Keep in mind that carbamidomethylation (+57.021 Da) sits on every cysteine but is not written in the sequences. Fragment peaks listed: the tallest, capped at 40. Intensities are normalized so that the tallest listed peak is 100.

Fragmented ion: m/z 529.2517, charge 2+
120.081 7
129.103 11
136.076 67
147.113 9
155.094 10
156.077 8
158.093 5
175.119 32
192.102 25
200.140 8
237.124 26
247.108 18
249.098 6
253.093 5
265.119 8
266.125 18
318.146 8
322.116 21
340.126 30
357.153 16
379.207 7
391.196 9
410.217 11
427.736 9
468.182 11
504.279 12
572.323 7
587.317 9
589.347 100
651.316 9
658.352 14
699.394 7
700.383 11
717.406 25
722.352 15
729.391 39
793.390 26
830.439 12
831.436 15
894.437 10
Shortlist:
* YTAAM(+15.99)ITDR, probability 0.99
Mods: oxidation on M5; Formula: C44H72N12O16S; Calculated mass: 1056.4910 Da; Precursor mass error: -2.0 ppm; Matched intensity: 46%; Cleavages seen: 7 of 8; From protein: Peptidase S1 domain-containing protein (692777, A0A8R2LV40); Position in protein: 226-234; Protein's organism: Bombyx mori; Observed mass: 1056.489 Da; Residues whose order the peaks leave open: T7-D8
Annotation:
* 175.119 = y1
* 391.196 = y3
* 504.279 = y4
* 651.316 = y5
* 722.352 = y6
* 793.390 = y7
* 894.437 = y8
* 265.119 = b2
* 158.093 = y1-NH3
* 587.317 = y5-CH4SO
* 658.352 = y6-CH4SO
* 729.391 = y7-CH4SO
* 830.439 = y8-CH4SO
* 247.108 = b2-H2O
* 318.146 = b3-H2O
* 237.124 = a2
* 136.076 = imm Y

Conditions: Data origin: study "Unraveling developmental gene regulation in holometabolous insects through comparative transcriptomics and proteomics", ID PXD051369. The origin of the sample is Bombyx mori. Recorded for this sample: material: whole animal; time: pupa, day 3 post-pupation; stage: pupa. The protease here was trypsin. MS/MS on Orbitrap Exploris 480, fragmentation by HCD.